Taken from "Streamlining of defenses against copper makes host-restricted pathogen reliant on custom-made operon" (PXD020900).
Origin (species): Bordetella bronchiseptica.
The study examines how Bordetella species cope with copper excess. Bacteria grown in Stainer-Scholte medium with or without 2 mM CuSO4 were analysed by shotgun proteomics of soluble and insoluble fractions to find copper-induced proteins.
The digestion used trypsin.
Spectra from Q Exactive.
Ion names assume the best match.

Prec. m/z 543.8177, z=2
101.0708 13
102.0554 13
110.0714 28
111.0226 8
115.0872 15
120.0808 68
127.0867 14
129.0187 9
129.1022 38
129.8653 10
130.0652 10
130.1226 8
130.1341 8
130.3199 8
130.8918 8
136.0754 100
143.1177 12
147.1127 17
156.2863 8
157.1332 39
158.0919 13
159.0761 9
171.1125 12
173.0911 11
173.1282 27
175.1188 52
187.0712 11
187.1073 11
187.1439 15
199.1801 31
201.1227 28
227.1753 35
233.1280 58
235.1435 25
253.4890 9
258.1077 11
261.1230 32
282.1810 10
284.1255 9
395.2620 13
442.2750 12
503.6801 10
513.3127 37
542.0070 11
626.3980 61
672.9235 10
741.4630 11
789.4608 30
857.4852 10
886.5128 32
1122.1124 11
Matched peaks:
175.12 y1
513.31 y5
626.40 y6
789.46 y7
886.51 y8
201.12 b2
158.09 y1-NH3
173.13 a2
282.18 int. PLA
136.08 immonium Y
Suggested sequence: VTPYLGPLAR [secure]
Modifications: none
Theoretical neutral mass: 1085.6233 Da
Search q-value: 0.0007
Source protein: Glutamate dehydrogenase (gdhA, A0ABR4RHF3)
Protein positions: 31-40
Species: Bordetella bronchiseptica
Neutral mass: 1085.621 Da
Order not shown by the fragments: V1-T2, G6-A9